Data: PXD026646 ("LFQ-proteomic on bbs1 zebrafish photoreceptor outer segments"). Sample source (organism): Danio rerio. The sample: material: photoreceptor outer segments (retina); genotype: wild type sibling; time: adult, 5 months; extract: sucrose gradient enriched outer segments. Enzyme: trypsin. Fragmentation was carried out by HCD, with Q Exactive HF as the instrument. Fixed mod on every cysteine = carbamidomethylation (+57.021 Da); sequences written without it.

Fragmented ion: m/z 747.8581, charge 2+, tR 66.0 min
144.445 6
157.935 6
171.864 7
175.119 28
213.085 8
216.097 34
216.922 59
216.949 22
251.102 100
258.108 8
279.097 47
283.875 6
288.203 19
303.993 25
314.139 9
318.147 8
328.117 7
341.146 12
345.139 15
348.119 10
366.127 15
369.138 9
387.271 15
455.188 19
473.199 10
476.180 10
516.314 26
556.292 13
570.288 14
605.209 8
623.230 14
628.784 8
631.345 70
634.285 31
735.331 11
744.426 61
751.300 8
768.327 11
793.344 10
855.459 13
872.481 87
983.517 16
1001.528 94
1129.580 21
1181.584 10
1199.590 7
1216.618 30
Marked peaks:
175.119 → y1
216.097 → SQ internal
251.102 → a2
258.108 → QE internal
279.097 → b2
288.203 → y2
345.139 → SQE internal
348.119 → b3-H2O
366.127 → b3
387.271 → y3
473.199 → SQEQ internal
476.180 → b4-H2O
516.314 → y4
556.292 → y9-H2O++
623.230 → b5
631.345 → y5
744.426 → y6
855.459 → y7-NH3
872.481 → y7
983.517 → y8-H2O
1001.528 → y8
1129.580 → y9
1199.590 → y10-NH3
1216.618 → y10
Top candidate: DYSQEQIDEVLR (confidence 99%)
PTMs: none
Theoretical neutral mass: 1493.6998 Da
Precursor mass error: +1.2 ppm
Explained intensity: 71%
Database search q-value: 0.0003
Source protein: Sodium/potassium-transporting ATPase subunit alpha (atp1a3b, Q4KMK4)
Position in protein: 672-683
Observed mass: 1493.702 Da
Residues whose order the peaks leave open: D1-Y2